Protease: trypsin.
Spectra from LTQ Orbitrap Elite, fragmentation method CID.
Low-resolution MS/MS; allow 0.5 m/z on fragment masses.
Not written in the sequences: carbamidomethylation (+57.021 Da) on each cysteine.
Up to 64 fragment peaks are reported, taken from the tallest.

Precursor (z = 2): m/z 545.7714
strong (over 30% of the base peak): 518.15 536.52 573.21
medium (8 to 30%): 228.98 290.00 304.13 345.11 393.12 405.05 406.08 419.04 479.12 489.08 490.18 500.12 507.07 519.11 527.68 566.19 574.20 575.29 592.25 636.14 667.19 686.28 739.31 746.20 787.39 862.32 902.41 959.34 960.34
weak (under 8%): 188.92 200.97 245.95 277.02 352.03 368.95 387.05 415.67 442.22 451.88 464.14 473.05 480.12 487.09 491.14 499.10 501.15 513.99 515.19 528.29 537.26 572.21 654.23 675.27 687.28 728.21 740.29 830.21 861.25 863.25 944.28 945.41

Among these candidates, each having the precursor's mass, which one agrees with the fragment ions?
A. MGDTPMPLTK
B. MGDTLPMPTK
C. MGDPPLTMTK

Answer: B

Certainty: 0.99
Peak identities: 188.92 is b2, 304.13 is b3, 345.11 is y3, 387.05 is b4-H2O, 405.05 is b4, 500.12 is b5-H2O, 501.15 is b5-H2O M+1, 518.15 is b5, 519.11 is b5 M+1, 536.52 is prec-H2O²⁺, 573.21 is y5, 574.20 is y5 M+1, 686.28 is y6, 687.28 is y6 M+1, 728.21 is b7-H2O, 746.20 is b7, 787.39 is y7, 902.41 is y8, 944.28 is b9, 945.41 is b9 M+1, 959.34 is y9, 960.34 is y9 M+1